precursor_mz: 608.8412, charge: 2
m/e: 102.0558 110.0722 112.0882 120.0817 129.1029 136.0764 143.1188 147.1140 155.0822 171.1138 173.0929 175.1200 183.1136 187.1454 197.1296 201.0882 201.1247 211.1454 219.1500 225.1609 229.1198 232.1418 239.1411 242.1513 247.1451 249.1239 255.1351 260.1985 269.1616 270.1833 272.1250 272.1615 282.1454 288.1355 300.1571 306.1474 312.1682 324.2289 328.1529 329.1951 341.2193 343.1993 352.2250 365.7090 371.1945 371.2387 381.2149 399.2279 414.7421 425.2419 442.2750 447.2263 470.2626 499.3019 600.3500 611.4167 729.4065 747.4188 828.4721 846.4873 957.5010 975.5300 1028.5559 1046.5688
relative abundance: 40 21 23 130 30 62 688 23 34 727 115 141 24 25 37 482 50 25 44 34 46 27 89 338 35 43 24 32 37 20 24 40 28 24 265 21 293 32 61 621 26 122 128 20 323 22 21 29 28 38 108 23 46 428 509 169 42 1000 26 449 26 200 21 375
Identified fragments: 175.12 is y1 +R; 232.14 is y2 +G; 329.20 is y3 +P; 442.28 is y4 +I; 499.30 is y5 +G; 600.35 is y6 +T; 747.42 is y7 +F; 846.49 is y8 +V; 975.53 is y9 +E; 1046.57 is y10 +A; 171.11 is b2 +AV; 242.15 is b3 +A; 371.19 is b4 +E; 470.26 is b5 +V; 312.17 is y3-NH3; 729.41 is y7-H2O; 828.47 is y8-H2O; 414.74 is y8-H2O(2+); 1028.56 is y10-H2O; 143.12 is a2; 343.20 is a4; 155.08 is int PG; 173.09 is int AE-CO; 201.09 is int AE; 201.12 is int EV-CO; 211.15 is int IP; 219.15 is int VF-CO; 229.12 is int EV; 247.15 is int VF; 249.12 is int FT; 272.16 is int TGI; 282.15 is int VAE-H2O; 288.14 is int FTG-H2O; 300.16 is int VAE; 306.15 is int FTG; 399.23 is int VAEV; 447.23 is int AEVF; 102.06 is imm. E; 112.09 is imm. R-NH3; 120.08 is imm. F
Best hit: AVAEVFTGIPGR
P(correct): 0.99
Mods: none; Intensity explained: 89%; Backbone bonds with an ion: 10 of 11; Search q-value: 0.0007

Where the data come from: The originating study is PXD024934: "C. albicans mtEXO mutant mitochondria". Sampled organism(s): Candida albicans. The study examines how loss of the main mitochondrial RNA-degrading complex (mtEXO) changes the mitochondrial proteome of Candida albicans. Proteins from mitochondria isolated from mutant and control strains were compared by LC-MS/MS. The sample: material: isolated mitochondria; extract: FASP trypsin digest. Digestion protease: trypsin. The spectra come from LTQ Orbitrap Elite, and fragmentation was by HCD.